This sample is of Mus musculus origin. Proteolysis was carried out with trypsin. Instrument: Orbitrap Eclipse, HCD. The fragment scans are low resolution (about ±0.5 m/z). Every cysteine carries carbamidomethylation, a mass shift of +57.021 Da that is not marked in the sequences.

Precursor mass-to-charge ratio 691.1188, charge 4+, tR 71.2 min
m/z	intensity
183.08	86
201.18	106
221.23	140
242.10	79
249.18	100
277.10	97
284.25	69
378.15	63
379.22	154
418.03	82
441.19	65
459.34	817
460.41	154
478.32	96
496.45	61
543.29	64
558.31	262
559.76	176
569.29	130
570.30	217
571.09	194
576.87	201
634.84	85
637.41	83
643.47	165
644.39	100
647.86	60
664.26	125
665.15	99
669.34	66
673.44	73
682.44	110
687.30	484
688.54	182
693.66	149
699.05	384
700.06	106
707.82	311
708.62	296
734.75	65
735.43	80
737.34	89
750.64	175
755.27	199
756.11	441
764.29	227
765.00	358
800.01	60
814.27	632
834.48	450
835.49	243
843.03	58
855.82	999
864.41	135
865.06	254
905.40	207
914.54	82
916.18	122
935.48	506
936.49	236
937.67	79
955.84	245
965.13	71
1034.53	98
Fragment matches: 459.34 (y(5)); 558.31 (y(6)); 687.30 (y(7)); 935.48 (y(9)); 1034.53 (y(10)); 242.10 (b(2)); 379.22 (b(3)); 478.32 (b(4)); 737.34 (b(7)); 664.26 (b(12)^2); 707.82 (b(13)^2); 764.29 (b(14)^2); 814.27 (b(15)^2); 864.41 (b(16)^2); 201.18 (y(2)-17); 441.19 (y(5)-18); 669.34 (y(7)-18); 418.03 (b(8)^2 or y(8)^2); 643.47 (y(18)^3 or b(18)^3); 834.48 (y(8) or b(8)); 460.41 (y(5) M+1); 936.49 (y(9) M+1)
Leading candidate: LQHVSTAPHLDQSIVTVTFEVPGSAK, probability 99%
Calculated mass: 2760.4446 Da; Precursor error: +0.5 ppm; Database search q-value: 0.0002; From protein: Zinc-regulated GTPase metalloprotein activator 1 (Zng1, Q8VEH6); Protein's organism: Mus musculus; Neutral mass: 2760.446 Da; Residues the ladder does not order: L1-Q2, S5-A7, P8-Q12, T18-F19, P22-K26